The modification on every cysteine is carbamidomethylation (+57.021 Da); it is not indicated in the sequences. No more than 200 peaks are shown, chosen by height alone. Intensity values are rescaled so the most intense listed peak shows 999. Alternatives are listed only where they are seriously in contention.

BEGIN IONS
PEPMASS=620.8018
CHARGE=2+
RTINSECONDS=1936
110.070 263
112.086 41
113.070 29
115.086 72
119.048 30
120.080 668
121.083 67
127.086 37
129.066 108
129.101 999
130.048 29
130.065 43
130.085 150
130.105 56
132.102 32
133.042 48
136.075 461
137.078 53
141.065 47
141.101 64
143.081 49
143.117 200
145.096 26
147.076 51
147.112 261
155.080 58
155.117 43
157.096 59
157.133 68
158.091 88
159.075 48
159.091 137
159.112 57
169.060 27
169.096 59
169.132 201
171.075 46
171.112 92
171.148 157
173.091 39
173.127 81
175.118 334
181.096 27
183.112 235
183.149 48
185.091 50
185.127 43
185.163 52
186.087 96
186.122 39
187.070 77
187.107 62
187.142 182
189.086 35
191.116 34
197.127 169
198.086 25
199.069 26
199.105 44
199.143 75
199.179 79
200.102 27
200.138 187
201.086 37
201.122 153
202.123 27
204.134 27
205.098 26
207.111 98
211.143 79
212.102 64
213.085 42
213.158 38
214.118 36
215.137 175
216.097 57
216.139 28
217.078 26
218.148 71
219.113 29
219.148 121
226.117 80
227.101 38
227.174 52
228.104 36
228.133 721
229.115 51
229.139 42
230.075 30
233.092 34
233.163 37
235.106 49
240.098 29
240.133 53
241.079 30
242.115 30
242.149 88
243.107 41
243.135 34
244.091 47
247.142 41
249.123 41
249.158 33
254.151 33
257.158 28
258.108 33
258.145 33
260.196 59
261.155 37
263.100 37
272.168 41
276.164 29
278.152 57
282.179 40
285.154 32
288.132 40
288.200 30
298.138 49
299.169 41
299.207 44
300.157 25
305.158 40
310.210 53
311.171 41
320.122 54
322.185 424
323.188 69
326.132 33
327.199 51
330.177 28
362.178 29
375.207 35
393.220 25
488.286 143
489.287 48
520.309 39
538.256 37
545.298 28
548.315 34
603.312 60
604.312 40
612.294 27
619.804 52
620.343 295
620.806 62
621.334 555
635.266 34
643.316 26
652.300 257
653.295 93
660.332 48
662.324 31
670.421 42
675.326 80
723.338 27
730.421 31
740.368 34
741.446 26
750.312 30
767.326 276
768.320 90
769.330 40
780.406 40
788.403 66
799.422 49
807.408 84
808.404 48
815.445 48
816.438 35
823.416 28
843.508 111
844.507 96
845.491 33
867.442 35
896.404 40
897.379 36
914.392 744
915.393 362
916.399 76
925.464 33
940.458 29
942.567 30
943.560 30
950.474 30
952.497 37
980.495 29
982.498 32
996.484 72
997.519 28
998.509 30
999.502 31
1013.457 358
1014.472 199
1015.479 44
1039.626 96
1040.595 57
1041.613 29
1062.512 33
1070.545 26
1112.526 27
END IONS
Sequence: GAVVFDNTDFR
Assignment confidence: 99%
Alternative assignments: nothing close
Modified residues: none
Calculated mass: 1239.5884 Da
Error: +0.5 ppm
Matched intensity: 29%
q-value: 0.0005
Residues whose order the peaks leave open: G1-A2, T8-D9
Peaks accounted for: 112.086 Imm-R-NH3, 120.080 Imm-F, 121.083 Imm-F M+1, 129.066 b2, 158.091 y1-NH3, 175.118 y1, 200.138 a3, 228.133 b3, 299.207 a4, 305.158 y2-NH3, 322.185 y2, 323.188 y2 M+1, 327.199 b4, 538.256 y4, 652.300 y5, 767.326 y6, 914.392 y7, 915.393 y7 M+1, 916.399 y7 M+2, 1013.457 y8, 1112.526 y9

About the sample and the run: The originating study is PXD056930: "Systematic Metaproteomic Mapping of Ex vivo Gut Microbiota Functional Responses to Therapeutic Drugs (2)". Sample conditions: organism: human gut metagenome; material: feces (ex vivo cultured gut microbiota). The sample was digested using trypsin. The spectra come from Orbitrap Exploris 480, and fragmentation was by HCD.